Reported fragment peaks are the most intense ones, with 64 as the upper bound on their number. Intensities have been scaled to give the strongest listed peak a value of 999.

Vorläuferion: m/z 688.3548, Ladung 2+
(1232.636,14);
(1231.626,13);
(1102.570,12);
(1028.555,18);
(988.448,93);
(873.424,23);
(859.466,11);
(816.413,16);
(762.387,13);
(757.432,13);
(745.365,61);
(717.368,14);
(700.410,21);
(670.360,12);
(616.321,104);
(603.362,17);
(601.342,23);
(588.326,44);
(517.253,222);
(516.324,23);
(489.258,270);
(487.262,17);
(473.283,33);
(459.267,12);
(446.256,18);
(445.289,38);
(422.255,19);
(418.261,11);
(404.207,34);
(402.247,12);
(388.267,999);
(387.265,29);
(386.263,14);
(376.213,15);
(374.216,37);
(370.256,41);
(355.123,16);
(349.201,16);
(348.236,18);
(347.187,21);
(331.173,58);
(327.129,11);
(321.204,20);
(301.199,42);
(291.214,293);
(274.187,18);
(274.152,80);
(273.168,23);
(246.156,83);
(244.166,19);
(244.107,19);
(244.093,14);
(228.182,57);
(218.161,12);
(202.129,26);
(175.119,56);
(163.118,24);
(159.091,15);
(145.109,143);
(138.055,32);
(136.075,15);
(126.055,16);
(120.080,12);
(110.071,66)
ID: [iTRAQ4plex]-EGWVEQDPK[iTRAQ4plex] (confident)
PTMs: an iTRAQ 4-plex tag on the N-terminus and an iTRAQ 4-plex tag on K9
Monoisotopic mass: 1374.7023 Da
Mass error: -5.3 ppm
Share of listed intensity explained: 73%
Cleavages seen: 8 of 8
Residues the ladder does not order: none
Peak labels:
(1232.636,14) (?);
(1231.626,13) (?);
(1102.570,12) (y(8));
(1028.555,18) (?);
(988.448,93) (b(7));
(873.424,23) (b(6));
(859.466,11) (y(6));
(816.413,16) (?);
(762.387,13) (?);
(757.432,13) (?);
(745.365,61) (b(5));
(717.368,14) (a(5));
(700.410,21) (?);
(670.360,12) (?);
(616.321,104) (b(4));
(603.362,17) (?);
(601.342,23) (?);
(588.326,44) (a(4));
(517.253,222) (b(3));
(516.324,23) (?);
(489.258,270) (a(3));
(487.262,17) (?);
(473.283,33) (?);
(459.267,12) (?);
(446.256,18) (?);
(445.289,38) (?);
(422.255,19) (?);
(418.261,11) (?);
(404.207,34) (?);
(402.247,12) (?);
(388.267,999) (y(2));
(387.265,29) (?);
(386.263,14) (?);
(376.213,15) (?);
(374.216,37) (?);
(370.256,41) (y(2)-H2O);
(355.123,16) (?);
(349.201,16) (?);
(348.236,18) (?);
(347.187,21) (?);
(331.173,58) (b(2));
(327.129,11) (?);
(321.204,20) (?);
(301.199,42) (?);
(291.214,293) (y(1));
(274.187,18) (y(1)-NH3);
(274.152,80) (b(1));
(273.168,23) (?);
(246.156,83) (a(1));
(244.166,19) (?);
(244.107,19) (internal GW);
(244.093,14) (internal QD);
(228.182,57) (?);
(218.161,12) (?);
(202.129,26) (?);
(175.119,56) (?);
(163.118,24) (?);
(159.091,15) (Imm-W);
(145.109,143) (intact tag);
(138.055,32) (?);
(136.075,15) (?);
(126.055,16) (?);
(120.080,12) (?);
(110.071,66) (?)

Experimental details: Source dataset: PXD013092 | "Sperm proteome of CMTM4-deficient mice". Source species: Mus musculus. Conditions of this sample: material: sperm; itraq mix: Cmtm4 knockout and wild type. The enzyme used for digestion was trypsin. Note that the instrument was Q Exactive.